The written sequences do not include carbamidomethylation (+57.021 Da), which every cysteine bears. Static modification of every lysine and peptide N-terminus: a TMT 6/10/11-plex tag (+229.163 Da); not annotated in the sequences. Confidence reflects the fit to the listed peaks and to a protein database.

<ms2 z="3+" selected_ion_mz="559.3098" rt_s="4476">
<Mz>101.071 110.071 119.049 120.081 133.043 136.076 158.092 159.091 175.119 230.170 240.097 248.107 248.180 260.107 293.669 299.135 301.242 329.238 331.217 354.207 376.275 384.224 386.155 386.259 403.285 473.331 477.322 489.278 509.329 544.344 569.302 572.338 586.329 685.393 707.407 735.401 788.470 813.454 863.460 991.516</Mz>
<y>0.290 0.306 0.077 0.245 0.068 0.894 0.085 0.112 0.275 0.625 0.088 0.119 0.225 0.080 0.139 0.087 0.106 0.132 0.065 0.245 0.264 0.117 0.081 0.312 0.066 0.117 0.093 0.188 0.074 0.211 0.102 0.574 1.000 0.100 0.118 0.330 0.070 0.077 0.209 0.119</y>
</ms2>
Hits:
  VGWYQQVPGSGLR: 99%
Elemental formula: C74[13C]4H119N20[15N]O20 | Calculated monoisotopic mass: 1674.9045 Da | Error: +1.8 ppm | Observed mass: 1674.908 Da
Identified fragments:
* 175.119 = y1+
* 489.278 = y5+
* 586.329 = y6+
* 293.669 = y6++
* 685.393 = y7+
* 813.454 = y8+
* 329.238 = b1+
* 386.259 = b2+
* 572.338 = b3+
* 735.401 = b4+
* 863.460 = b5+
* 991.516 = b6+
* 158.092 = y1-NH3+
* 569.302 = y6-NH3+
* 301.242 = a1+
* 544.344 = a3+
* 707.407 = a4+
* 299.135 = internal PGSG
* 101.071 = imm Q
* 136.076 = imm Y
* 159.091 = imm W
* 230.170 = intact tag

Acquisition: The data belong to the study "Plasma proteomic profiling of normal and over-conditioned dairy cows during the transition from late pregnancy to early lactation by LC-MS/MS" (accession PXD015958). The biological source of the sample is Bos taurus. Conditions of this sample: strain: Holstein; material: blood plasma. Digestion protease: trypsin. Tandem mass spectra were obtained on Q Exactive Plus.